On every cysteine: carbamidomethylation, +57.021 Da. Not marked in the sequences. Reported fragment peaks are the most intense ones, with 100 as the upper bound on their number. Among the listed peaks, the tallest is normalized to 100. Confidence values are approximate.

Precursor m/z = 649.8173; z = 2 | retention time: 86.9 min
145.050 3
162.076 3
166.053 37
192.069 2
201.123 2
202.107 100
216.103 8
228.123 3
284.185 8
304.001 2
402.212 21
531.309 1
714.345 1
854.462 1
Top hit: DLENLFQEYK
Posterior probability: 60%
Next best: none of these 40%
Peak annotations: [(714.345, "y5"), (201.123, "a2")]

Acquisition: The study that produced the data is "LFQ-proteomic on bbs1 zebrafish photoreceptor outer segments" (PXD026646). Organism: Danio rerio. Sample details: material: photoreceptor outer segments (retina); genotype: bbs1 knockout; time: adult, 5 months; extract: sucrose gradient enriched outer segments. Peptides were produced with trypsin as the protease. Acquisition: HCD on Q Exactive HF.